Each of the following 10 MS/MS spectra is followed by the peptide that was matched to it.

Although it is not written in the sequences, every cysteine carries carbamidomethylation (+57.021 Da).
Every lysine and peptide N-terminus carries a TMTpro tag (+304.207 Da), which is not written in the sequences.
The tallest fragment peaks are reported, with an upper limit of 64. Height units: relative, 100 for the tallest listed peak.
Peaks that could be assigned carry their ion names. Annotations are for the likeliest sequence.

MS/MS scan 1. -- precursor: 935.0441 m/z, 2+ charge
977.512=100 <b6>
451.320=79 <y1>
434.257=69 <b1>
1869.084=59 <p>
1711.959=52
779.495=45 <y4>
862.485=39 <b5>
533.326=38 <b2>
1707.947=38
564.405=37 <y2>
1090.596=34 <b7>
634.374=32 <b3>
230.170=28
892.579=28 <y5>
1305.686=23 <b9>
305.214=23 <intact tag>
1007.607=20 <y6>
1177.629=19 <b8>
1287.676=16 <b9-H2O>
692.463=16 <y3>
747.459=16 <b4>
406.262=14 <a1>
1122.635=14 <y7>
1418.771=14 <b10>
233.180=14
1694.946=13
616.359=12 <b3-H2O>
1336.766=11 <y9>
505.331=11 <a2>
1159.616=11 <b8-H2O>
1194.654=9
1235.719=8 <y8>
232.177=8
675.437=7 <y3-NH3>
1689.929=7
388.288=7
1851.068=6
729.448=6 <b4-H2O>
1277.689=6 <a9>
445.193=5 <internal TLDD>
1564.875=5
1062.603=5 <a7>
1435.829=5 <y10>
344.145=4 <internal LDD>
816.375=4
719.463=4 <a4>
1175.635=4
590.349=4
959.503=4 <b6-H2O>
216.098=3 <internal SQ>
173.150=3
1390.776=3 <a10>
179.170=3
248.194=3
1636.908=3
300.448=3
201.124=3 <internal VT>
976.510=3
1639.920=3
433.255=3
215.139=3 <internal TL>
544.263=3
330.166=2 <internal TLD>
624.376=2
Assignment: EVTLDDISQIK
ID confidence: firm
Chemical formula: C70[13C]14H143N15[15N]4O27 | Mass error: -0.8 ppm | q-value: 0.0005 | Protein: Titin (TTN, Q8WZ42) | Species: Homo sapiens | Neutral mass: 1868.074 Da

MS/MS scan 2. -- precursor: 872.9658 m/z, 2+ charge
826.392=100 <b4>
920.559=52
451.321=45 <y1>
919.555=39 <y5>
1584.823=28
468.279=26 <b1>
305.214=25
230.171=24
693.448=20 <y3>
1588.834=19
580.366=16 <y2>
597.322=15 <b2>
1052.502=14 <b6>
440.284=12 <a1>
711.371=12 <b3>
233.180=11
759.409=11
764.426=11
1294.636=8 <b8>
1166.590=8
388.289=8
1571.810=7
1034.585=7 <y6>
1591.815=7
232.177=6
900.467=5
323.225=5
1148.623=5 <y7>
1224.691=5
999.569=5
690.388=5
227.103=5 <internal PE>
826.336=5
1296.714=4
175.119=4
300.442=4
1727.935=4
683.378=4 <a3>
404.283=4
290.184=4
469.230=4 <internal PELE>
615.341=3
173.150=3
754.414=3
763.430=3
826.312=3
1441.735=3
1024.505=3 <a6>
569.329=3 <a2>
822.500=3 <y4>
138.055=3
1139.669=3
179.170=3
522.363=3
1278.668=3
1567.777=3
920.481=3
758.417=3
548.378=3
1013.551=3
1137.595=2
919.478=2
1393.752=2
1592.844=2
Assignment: YENDPELEK
ID confidence: firm
Chemical formula: C65[13C]14H123N13[15N]4O26 | Mass error: -0.3 ppm | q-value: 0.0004 | Protein: Acireductone dioxygenase (ADI1, Q9BV57) | Species: Homo sapiens | Neutral mass: 1743.917 Da

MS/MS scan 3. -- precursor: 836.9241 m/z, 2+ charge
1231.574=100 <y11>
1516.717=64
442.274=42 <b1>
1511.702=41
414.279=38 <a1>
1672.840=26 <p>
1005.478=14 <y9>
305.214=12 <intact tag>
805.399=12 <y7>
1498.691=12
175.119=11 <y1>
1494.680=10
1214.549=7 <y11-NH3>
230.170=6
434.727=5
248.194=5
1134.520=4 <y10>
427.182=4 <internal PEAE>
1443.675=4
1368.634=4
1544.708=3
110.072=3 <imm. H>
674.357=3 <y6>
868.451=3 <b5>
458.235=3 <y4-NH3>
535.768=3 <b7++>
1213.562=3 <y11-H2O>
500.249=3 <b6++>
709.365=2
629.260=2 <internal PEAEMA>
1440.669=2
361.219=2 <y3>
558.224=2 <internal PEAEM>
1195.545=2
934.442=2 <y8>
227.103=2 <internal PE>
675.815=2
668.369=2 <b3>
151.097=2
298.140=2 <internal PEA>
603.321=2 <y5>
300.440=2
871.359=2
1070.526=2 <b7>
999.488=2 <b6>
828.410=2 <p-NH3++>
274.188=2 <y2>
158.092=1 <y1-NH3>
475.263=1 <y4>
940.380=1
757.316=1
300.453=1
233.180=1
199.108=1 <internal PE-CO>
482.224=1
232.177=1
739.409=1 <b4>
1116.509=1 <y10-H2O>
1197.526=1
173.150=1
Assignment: HPEAEMAQNSVR
ID confidence: firm
Chemical formula: C63[13C]7H114N20[15N]2O23S | Mass error: +0.8 ppm | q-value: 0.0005 | Protein: Junction plakoglobin (JUP, P14923) | Species: Homo sapiens | Neutral mass: 1671.834 Da

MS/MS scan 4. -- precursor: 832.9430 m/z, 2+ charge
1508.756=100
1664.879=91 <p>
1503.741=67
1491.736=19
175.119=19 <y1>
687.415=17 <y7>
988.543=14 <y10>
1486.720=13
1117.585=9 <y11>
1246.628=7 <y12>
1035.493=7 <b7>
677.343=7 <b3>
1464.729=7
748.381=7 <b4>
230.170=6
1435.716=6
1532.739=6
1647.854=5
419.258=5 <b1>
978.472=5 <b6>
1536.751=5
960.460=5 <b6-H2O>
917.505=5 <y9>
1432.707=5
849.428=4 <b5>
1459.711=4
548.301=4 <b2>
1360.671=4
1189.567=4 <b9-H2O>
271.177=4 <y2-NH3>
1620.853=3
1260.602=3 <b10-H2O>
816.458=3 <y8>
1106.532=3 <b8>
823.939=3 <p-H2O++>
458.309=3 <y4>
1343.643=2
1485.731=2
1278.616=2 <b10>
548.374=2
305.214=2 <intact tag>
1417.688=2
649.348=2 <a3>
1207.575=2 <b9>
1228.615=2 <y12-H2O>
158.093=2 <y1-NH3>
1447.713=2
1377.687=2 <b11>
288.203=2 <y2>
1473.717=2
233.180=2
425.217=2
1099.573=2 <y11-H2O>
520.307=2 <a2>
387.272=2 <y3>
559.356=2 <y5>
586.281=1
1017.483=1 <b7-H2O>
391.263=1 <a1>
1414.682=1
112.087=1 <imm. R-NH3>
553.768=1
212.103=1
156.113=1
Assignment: NEEATEGATAVLR
ID confidence: firm
Chemical formula: C63[13C]7H118N18[15N]2O26 | Mass error: +0.8 ppm | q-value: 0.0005 | Protein: Obscurin (OBSCN, Q5VST9) | Species: Homo sapiens | Neutral mass: 1663.871 Da

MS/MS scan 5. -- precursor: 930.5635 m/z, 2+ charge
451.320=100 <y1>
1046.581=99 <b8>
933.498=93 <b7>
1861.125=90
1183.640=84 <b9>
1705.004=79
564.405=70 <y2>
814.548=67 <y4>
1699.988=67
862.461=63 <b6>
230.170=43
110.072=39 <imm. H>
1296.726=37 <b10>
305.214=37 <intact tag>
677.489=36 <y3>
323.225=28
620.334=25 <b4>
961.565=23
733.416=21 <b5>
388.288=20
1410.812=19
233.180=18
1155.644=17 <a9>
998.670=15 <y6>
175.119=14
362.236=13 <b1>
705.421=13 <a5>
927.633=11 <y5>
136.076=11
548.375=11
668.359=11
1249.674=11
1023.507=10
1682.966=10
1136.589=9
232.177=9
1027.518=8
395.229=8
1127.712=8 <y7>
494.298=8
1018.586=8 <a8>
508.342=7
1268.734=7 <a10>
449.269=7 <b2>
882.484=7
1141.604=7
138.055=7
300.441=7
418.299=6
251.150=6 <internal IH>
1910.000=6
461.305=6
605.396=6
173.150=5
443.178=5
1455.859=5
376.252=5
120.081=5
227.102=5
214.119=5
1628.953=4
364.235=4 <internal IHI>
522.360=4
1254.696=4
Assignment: GSGNLEAIHIIK
ID confidence: firm
Chemical formula: C71[13C]14H144N18[15N]4O23 | Mass error: -0.1 ppm | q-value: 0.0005 | Protein: T-complex protein 1 subunit beta (CCT2, P78371) | Species: Homo sapiens | Neutral mass: 1859.112 Da

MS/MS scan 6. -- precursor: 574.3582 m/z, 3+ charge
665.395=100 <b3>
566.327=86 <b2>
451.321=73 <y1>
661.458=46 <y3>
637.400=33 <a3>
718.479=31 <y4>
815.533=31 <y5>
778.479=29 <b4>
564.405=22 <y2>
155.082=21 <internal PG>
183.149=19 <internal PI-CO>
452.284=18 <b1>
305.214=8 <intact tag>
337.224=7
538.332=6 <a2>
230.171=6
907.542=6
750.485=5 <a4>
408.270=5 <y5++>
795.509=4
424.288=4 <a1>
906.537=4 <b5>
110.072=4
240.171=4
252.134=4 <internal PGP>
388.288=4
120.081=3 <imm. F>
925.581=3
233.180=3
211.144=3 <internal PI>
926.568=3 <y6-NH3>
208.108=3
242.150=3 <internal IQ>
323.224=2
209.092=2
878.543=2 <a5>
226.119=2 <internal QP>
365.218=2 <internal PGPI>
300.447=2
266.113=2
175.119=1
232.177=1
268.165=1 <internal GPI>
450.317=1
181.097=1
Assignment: FNVIQPGPIK
ID confidence: firm
Chemical formula: C69[13C]14H135N15[15N]4O19 | Mass error: -0.3 ppm | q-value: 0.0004 | Protein: 2,4-dienoyl-CoA reductase [(3E)-enoyl-CoA-producing], mitochondrial (DECR1, Q16698) | Species: Homo sapiens | Neutral mass: 1720.053 Da

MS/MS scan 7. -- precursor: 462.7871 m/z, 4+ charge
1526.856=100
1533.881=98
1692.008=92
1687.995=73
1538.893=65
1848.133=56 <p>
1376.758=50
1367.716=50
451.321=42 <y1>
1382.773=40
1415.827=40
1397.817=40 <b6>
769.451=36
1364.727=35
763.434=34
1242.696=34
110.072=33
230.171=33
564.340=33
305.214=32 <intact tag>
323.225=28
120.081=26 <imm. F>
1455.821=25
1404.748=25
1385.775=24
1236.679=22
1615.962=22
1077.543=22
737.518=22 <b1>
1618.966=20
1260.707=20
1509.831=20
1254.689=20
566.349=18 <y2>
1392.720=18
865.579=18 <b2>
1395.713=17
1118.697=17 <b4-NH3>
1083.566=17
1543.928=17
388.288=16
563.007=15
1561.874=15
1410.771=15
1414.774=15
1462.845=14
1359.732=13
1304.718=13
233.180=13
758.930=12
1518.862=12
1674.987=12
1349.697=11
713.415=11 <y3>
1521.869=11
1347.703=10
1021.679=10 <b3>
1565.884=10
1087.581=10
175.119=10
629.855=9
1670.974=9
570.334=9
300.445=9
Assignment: KQRNFDK
ID confidence: good
Chemical formula: C64[13C]21H141N17[15N]6O21 | Mass error: -0.3 ppm | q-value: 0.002 | Neutral mass: 1847.119 Da

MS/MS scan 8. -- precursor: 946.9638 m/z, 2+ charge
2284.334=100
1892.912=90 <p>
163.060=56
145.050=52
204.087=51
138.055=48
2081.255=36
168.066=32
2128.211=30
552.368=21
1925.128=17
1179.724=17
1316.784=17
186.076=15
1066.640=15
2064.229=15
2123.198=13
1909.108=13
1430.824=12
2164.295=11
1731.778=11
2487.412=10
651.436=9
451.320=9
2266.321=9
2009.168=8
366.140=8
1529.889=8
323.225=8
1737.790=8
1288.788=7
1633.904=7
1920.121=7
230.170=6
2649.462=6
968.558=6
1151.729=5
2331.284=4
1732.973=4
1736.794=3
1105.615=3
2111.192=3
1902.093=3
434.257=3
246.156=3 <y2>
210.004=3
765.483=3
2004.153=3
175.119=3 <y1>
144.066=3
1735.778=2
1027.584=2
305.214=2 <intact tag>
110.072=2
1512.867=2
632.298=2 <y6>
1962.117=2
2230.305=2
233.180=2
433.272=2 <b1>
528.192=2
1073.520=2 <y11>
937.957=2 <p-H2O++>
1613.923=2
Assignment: QEEEAGALEAGEEAR
ID confidence: good
Chemical formula: C71[13C]7H126N20[15N]2O32 | Mass error: +2.5 ppm | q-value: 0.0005 | Protein: Myosin-14 (MYH14, Q7Z406) | Species: Homo sapiens | Neutral mass: 1891.913 Da

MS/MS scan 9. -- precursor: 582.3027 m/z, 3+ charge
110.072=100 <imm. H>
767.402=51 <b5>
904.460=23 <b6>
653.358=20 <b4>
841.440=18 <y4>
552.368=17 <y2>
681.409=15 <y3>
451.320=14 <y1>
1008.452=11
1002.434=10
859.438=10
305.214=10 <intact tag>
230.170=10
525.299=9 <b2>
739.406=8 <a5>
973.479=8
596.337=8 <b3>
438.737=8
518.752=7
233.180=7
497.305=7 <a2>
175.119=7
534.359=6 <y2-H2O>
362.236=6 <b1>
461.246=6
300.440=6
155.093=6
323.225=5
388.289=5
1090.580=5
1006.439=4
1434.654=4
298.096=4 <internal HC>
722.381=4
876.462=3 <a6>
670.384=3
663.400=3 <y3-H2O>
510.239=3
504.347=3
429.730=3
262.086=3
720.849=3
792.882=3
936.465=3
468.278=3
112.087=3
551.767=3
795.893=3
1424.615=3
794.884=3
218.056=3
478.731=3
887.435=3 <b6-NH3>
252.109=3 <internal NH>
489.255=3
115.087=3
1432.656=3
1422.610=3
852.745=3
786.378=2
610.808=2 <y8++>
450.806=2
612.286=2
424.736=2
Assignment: GYAGNHCETK
ID confidence: firm
Chemical formula: C62[13C]14H119N17[15N]4O23S | Mass error: +0.2 ppm | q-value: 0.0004 | Protein: Lactadherin (MFGE8, Q08431) | Species: Homo sapiens | Neutral mass: 1743.886 Da

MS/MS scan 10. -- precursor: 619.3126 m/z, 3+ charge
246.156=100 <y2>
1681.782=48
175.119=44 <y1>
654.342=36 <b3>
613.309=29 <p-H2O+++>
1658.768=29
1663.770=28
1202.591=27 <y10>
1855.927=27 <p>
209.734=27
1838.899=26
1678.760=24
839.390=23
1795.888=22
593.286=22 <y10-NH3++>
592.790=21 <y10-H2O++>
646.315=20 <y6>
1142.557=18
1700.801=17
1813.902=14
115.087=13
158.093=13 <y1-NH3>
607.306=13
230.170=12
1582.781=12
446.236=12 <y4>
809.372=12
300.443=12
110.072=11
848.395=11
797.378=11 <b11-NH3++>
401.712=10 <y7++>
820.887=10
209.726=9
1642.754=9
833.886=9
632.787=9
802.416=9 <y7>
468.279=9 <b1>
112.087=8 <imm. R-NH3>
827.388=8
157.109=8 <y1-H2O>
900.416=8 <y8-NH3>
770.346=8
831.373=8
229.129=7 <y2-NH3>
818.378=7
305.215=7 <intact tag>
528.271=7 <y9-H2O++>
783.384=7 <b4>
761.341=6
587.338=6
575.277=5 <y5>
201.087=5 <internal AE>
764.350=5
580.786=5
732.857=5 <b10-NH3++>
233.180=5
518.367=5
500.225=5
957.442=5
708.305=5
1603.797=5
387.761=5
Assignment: YADERDRAEAEAR
ID confidence: firm
Chemical formula: C70[13C]7H123N23[15N]2O28 | Mass error: +0.8 ppm | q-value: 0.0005 | Protein: Myosin-11 (MYH11, P35749) | Species: Homo sapiens | Neutral mass: 1854.916 Da

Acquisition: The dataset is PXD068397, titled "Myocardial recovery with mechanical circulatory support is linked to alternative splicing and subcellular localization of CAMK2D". The sample was taken from Homo sapiens. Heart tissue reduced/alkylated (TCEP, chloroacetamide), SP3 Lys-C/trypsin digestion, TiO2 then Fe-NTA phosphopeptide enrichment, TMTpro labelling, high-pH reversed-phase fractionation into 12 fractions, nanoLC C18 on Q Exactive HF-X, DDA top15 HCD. Peptides were generated by digestion with trypsin. The measurements were made on Q Exactive HF-X. Multiply charged fragments may be listed at their singly charged m/z, since the data were charge-deconvoluted.